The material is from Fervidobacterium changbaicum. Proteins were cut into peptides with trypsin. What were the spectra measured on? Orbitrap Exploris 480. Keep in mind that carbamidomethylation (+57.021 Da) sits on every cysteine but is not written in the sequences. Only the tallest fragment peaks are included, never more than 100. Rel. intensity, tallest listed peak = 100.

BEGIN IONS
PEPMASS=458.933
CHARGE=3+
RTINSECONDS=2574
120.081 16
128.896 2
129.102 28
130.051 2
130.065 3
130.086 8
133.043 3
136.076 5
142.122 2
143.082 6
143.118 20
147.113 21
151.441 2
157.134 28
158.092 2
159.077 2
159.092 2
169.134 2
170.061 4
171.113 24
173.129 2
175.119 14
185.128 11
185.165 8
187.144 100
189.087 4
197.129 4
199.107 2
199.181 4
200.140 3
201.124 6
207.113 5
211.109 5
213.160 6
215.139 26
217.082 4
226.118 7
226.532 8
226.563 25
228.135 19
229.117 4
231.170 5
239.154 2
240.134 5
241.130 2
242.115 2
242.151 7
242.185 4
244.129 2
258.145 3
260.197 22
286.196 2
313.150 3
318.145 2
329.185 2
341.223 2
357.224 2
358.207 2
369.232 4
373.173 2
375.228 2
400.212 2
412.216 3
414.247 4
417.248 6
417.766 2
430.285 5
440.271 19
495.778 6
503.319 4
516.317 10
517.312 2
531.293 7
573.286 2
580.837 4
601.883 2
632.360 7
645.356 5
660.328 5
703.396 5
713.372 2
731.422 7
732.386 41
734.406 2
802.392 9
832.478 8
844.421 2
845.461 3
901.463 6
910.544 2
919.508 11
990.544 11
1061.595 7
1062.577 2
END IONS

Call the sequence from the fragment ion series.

The precursor appears at m/z 458.933 with charge 3+; its neutral mass is 1373.777 Da.

y ions in order from the C-terminus, measured from water plus a proton (19.018):
y1 147.113: +128.095 = K
y2 260.197: +113.084 = L/I
y3 375.228: +115.031 = D
y4 503.319: +128.091 = K
y5 632.360: +129.041 = E
y6 731.422: +99.062 = V
y7 832.478: +101.056 = T
y8 919.508: +87.030 = S
y9 990.544: +71.036 = A
y10 1061.595: +71.051 = A
Remaining mass between the last y ion and MH+: 313.19 = a gap, not read here

Partial sequence: [gap 313.19]AASTVEKDLK. L = Leu or Ile.

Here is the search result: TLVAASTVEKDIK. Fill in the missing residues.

Gap 313.19 -> TLV (313.200)
Its calculated mass is 1373.777 Da, and the precursor gives 1373.777.

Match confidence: 99%
Interpreted peaks: 129.102 [y1-H2O], 130.086 [y1-NH3], 147.113 [y1], 187.144 [a2], 197.129 [b2-H2O], 215.139 [b2], 242.151 [internal-VAA], 242.185 [y2-H2O], 260.197 [y2], 329.185 [internal-VAAS], 373.173 [internal-EKD], 375.228 [y3], 495.778 [y9^2], 503.319 [y4], 531.293 [y10^2], 580.837 [y11^2], 632.360 [y5], 731.422 [y6], 832.478 [y7], 919.508 [y8], 990.544 [y9], 1061.595 [y10]